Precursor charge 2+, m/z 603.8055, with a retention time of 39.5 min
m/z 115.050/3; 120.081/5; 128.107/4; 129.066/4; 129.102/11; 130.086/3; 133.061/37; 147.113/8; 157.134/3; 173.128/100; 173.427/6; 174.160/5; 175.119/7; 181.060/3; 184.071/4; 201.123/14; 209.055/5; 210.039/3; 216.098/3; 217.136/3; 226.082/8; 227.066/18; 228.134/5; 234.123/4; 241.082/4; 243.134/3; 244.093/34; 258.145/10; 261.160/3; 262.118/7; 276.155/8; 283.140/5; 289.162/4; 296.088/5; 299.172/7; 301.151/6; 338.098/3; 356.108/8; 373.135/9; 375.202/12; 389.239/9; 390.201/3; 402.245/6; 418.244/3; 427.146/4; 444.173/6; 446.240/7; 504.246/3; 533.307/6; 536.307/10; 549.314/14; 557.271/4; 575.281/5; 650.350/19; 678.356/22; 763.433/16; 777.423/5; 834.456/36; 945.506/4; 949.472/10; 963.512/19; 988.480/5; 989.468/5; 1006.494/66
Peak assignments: 120.081: imm F | 129.102: y1-H2O+ | 130.086: y1-NH3+ | 147.113: y1+ | 216.098: a2+ | 226.082: b2-H2O+ | 227.066: b2-NH3+ | 244.093: b2+ | 258.145: y2-H2O+ | 276.155: y2+ | 299.172: internal AIN | 356.108: b3-NH3+ | 373.135: b3+ | 375.202: internal INF | 389.239: y3+ | 390.201: internal FLE | 427.146: b4-NH3+ | 444.173: b4+ | 446.240: internal AINF | 504.246: internal NFLE | 536.307: y4+ | 650.350: y5+ | 763.433: y6+ | 945.506: y8-H2O+ | 963.512: y8+
Sequence: DQEAINFLEK
Confidence: 99%
Also possible: n/a
Molecular formula: C53H83N13O19
Calculated monoisotopic mass: 1205.5928 Da
Mass error: +3.0 ppm
Backbone bonds with an ion: 8 of 9
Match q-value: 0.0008
Organism: Beta vulgaris
Measured neutral mass: 1205.596 Da

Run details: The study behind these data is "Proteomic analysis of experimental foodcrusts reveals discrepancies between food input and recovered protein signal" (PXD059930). Salmon, beef fat and beetroot were mixed in 20% steps (21 mixtures), cooked repeatedly in ceramic vessels and the charred foodcrust was sampled after the 1st, 5th and 9th cooking and after 52 days of burial. Proteomics tested how well the recovered proteins reflect the food input. This deposit holds a few food reference runs and a foodcrust run. The protease here was trypsin. Spectra were recorded on Orbitrap Fusion using HCD fragmentation.